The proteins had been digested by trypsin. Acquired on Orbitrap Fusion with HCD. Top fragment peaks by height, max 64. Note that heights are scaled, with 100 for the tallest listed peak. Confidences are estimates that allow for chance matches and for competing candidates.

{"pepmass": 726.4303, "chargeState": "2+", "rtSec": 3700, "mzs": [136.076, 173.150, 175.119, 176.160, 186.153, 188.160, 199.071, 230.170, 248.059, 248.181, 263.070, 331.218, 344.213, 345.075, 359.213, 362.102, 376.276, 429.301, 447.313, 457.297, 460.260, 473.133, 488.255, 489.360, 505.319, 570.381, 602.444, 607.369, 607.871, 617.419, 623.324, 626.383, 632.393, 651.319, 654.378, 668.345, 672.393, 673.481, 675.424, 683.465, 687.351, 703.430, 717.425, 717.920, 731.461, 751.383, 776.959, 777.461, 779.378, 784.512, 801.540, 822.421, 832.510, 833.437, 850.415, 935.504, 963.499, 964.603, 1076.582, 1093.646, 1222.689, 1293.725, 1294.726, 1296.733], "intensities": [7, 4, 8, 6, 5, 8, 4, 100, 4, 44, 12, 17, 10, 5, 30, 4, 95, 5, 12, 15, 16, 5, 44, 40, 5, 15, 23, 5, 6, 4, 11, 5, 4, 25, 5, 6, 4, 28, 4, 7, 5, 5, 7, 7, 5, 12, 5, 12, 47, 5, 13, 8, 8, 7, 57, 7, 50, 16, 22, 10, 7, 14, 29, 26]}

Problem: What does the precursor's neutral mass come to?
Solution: It comes to 1450.846 Da, via (m/z − 1.00728) × 2.

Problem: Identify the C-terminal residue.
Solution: Lysine [K].

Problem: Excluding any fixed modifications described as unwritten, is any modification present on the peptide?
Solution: Yes. Present: a TMT 6/10/11-plex tag on the N-terminus and a TMT 6/10/11-plex tag on K8.

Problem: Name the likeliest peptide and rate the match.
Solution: [TMT6plex]-EEYQALIK[TMT6plex]
Reliability: 0.99

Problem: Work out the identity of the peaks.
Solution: 376.276 = y1 | 489.360 = y2 | 602.444 = y3 | 673.481 = y4 | 801.540 = y5 | 964.603 = y6 | 1093.646 = y7 | 359.213 = b1 | 488.255 = b2 | 651.319 = b3 | 779.378 = b4 | 850.415 = b5 | 963.499 = b6 | 1076.582 = b7 | 784.512 = y5-NH3 | 331.218 = a1 | 460.260 = a2 | 623.324 = a3 | 751.383 = a4 | 822.421 = a5 | 935.504 = a6 | 717.425 = parent-H2O²⁺ | 717.920 = parent-NH3²⁺ | 136.076 = Imm-Y | 230.170 = intact tag

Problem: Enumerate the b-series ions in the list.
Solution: b1, b2, b3, b4, b5, b6 and b7.

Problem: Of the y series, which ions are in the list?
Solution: y1, y2, y3, y4, y5, y6 and y7.

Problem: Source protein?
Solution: Ubiquitin-fold modifier-conjugating enzyme 1 (Ufc1, Q7K1Z5), residues 34 to 41.